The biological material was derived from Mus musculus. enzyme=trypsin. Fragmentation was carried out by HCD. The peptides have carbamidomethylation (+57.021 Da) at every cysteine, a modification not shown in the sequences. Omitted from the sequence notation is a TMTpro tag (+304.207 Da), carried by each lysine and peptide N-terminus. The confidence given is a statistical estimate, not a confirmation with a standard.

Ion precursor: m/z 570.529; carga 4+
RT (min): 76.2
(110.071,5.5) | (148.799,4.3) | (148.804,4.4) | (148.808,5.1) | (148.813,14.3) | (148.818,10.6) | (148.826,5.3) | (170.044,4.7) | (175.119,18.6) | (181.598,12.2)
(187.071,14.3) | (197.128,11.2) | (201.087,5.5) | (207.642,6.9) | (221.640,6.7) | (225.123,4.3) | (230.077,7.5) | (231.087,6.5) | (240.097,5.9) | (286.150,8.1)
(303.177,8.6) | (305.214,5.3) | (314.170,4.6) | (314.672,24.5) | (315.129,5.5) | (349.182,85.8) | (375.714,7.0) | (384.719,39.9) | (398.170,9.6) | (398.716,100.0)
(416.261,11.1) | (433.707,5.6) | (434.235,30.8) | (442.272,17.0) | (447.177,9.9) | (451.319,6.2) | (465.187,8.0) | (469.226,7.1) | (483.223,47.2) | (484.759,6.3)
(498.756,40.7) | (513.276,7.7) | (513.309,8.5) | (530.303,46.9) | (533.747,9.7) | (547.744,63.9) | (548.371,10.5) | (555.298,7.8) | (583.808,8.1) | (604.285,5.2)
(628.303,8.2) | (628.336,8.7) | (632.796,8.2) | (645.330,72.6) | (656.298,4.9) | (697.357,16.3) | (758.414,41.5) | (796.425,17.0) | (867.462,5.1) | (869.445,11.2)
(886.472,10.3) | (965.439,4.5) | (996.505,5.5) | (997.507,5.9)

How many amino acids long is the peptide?
17 residues long.

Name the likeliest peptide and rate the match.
{"HADS[Phospho]VAELGEQIDNLQR": 0.99}

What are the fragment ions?
y1 175.119, y2 303.177, y3 416.261, y4 530.303, y5 645.330, y6 758.414, y7 886.472, b1 442.272, b1(2+) 221.640, b2 513.309, b3 628.336, b3(2+) 314.672, b4(2+) 398.170, b6 965.439, b6(2+) 483.223, b7(2+) 547.744, b8(2+) 604.285, b9(2+) 632.796, y2-NH3 286.150, y4-NH3 513.276, y5-NH3 628.303, y7-NH3 869.445, y8-H2O 997.507, b4-H3PO4 697.357, b4-H3PO4(2+) 349.182, b5-H3PO4 796.425, b5-H3PO4(2+) 398.716, b6-H3PO4 867.462, b6-H3PO4(2+) 434.235, b7-H3PO4 996.505, b7-H3PO4(2+) 498.756, b8-H3PO4(2+) 555.298, b9-H3PO4(2+) 583.808, internal AD 187.071, internal AE 201.087, internal DN 230.077, internal AEL 314.170, internal GEQ 315.129, imm H 110.071, tag ion 305.214

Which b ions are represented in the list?
b1, b2, b3, b4, b6, b7, b8 and b9.

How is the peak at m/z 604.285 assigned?
You are looking at b8(2+) at m/z 604.285, which corresponds to the first 8 residues (HADSVAEL), charge 2+.

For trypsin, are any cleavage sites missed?
None.